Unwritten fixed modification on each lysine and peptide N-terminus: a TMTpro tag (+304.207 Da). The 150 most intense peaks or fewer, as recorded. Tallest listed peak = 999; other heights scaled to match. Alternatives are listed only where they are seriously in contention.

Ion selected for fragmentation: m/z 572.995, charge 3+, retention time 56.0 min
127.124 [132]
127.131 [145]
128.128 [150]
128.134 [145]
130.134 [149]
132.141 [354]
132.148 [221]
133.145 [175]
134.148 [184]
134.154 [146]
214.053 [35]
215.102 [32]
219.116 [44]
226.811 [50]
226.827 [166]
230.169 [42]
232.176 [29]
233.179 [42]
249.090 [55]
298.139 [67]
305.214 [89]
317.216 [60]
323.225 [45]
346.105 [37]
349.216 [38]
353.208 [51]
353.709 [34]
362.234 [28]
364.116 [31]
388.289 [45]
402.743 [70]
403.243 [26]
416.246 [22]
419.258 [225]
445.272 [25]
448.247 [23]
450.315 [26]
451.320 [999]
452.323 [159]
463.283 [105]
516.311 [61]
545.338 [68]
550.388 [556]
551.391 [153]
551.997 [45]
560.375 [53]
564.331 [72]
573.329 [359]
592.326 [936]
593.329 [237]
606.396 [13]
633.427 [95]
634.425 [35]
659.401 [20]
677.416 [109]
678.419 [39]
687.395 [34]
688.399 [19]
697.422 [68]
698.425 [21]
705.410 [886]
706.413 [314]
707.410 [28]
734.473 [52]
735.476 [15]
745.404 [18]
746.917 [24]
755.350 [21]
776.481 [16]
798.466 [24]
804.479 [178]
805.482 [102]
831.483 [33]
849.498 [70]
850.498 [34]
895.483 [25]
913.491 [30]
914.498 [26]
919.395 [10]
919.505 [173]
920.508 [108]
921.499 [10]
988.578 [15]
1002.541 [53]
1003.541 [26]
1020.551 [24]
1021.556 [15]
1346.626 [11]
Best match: GTEIVDTM(ox)VK
How sure: 99%
Modified residues: oxidation on M8; Calculated mass: 1715.9625 Da; Matched intensity: 82%; Cleavages seen: 9 of 9; Species: Bdellovibrio bacteriovorus; Observed mass: 1715.963 Da; Order not fixed by the main ion series: none
Fragment assignments: 451.320 -> y1 | 592.326 -> b3 | 705.410 -> b4 | 550.388 -> y2 | 132.141 -> reporter ion | 706.413 -> b4 M+1 | 593.329 -> b3 M+1 | 132.148 -> reporter ion | 134.148 -> reporter ion | 804.479 -> b5 | 133.145 -> reporter ion | 919.505 -> b6 | 452.323 -> y1 M+1 | 551.391 -> y2 M+1 | 128.128 -> reporter ion | 130.134 -> reporter ion | 134.154 -> reporter ion | 127.131 -> reporter ion | 128.134 -> reporter ion | 127.124 -> reporter ion | 677.416 -> a4 | 920.508 -> b6 M+1 | 463.283 -> b2 | 805.482 -> b5 M+1 | 633.427 -> y3-CH4SO | 305.214 -> cleaved tag | 564.331 -> a3 | 849.498 -> y5-CH4SO | 697.422 -> y3 | 317.216 -> y3-CH4SO^2+ | 249.090 -> TM(ox) internal | 1002.541 -> b7-H2O | 734.473 -> y4-CH4SO | 678.419 -> a4 M+1 | 349.216 -> y3^2+ | 346.105 -> DTM(ox)-H2O internal | 634.425 -> y3-CH4SO M+1 | 687.395 -> b4-H2O | 850.498 -> y5-CH4SO M+1 | 215.102 -> VD internal | 364.116 -> DTM(ox) internal | 913.491 -> y5 | 362.234 -> b1 | 1003.541 -> b7-H2O M+1 | 914.498 -> y5 M+1 | 445.272 -> b2-H2O | 895.483 -> y5-H2O | 1020.551 -> b7 | 798.466 -> y4 | 448.247 -> y5-H2O^2+ | 698.425 -> y3 M+1 | 688.399 -> b4-H2O M+1 | 776.481 -> a5 | 735.476 -> y4-CH4SO M+1 | 1021.556 -> b7 M+1

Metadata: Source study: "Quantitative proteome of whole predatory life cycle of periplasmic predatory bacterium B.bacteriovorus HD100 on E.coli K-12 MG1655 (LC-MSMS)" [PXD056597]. Origin (species): Bdellovibrio bacteriovorus HD100. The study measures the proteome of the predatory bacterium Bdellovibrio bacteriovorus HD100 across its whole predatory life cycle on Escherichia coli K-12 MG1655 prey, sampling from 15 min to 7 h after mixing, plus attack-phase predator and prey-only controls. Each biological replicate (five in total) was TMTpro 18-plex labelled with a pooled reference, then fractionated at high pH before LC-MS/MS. The protease used was trypsin. Instrument for these spectra: Orbitrap Fusion Lumos.